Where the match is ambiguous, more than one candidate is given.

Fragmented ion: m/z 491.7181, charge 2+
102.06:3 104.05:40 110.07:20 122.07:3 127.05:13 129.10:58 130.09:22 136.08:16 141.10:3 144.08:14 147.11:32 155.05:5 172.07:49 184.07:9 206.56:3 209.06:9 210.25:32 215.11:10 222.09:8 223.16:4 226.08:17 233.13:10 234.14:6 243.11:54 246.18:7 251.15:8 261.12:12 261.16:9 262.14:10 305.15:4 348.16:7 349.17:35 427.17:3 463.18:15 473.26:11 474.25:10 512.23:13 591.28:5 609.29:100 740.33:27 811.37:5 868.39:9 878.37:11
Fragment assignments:
- 147.11: y1
- 262.14: y2
- 349.17: y3
- 512.23: y4
- 609.29: y5
- 305.15: y5^2
- 740.33: y6
- 811.37: y7
- 868.39: y8
- 172.07: b2
- 243.11: b3
- 129.10: y1-H2O
- 130.09: y1-NH3
- 591.28: y5-H2O
- 155.05: b2-NH3
- 226.08: b3-NH3
- 144.08: a2
- 215.11: a3
- 233.13: int(PY-CO)
- 261.12: int(PY)
- 348.16: int(PYS)
- 463.18: int(PYSD)
- 104.05: imm M
- 136.08: imm Y
Rank 1: NGAMPYSDK
P(correct): 99%
Lower-ranked matches: n/a
PTMs: none; Formula: C41H63N11O15S; Monoisotopic mass: 981.4226 Da; Precursor error: -1.0 ppm; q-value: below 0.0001; Protein match: Uncharacterized protein YitL (yitL, O06747); Protein positions: 249-257; Protein's organism: Bacillus subtilis; Stretches of unproven order: none

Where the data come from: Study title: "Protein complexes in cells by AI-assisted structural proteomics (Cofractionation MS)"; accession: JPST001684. Sample species: Bacillus subtilis subsp. subtilis str. 168. The peptides result from digestion with trypsin. Measured on Q Exactive.